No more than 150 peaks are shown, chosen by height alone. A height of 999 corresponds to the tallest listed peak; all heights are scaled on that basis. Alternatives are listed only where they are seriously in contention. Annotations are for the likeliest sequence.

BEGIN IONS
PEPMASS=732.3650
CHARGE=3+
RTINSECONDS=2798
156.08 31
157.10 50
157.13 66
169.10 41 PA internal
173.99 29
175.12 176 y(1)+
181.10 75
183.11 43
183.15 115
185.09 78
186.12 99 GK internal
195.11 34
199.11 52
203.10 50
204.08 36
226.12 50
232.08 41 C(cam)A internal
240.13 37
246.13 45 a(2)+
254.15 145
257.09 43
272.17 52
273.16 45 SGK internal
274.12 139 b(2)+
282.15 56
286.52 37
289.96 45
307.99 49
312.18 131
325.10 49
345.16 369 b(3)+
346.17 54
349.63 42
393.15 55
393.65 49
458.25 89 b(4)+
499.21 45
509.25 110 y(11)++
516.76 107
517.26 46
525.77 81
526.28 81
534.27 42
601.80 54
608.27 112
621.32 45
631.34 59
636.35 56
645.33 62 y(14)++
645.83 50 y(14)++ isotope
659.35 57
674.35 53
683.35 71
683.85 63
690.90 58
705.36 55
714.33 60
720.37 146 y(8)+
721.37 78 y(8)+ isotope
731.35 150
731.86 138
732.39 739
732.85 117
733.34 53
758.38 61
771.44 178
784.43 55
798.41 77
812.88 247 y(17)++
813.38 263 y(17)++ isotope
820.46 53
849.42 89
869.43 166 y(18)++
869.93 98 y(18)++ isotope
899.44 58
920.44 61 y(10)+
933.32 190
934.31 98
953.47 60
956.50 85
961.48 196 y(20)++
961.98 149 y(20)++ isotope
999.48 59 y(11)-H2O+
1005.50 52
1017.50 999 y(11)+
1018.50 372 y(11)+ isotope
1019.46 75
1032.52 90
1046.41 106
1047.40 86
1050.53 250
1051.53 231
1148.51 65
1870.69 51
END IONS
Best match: LC(cam)ALLYGDSGKPAEGGGSVTSR (99%)
Theoretical neutral mass: 2194.0688 Da
Matched intensity: 41%
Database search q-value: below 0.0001
Protein: Glutamate decarboxylase 2 (Gad2, P48320)
Residues: 44-65
Taxon: Mus musculus
Neutral mass: 2194.073 Da
Order not fixed by the main ion series: L1-C2, Y6-D8, S9-K11, A13-E14, G15-S21

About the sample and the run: Biological source: Mus musculus. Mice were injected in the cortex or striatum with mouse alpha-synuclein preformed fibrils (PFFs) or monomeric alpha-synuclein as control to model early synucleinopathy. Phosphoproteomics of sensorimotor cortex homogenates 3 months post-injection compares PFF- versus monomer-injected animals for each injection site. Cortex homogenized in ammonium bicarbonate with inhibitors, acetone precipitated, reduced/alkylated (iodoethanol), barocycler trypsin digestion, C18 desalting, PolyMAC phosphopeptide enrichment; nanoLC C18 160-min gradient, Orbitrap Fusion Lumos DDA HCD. Experimental condition: strain: C57; material: sensorimotor cortex homogenate; treatment: monomeric alpha-synuclein (control); time: 3 months post-injection; extract: phosphopeptide enrichment (PolyMAC). Digestion of the proteins employed trypsin. MS/MS on Orbitrap Fusion Lumos, fragmentation by HCD.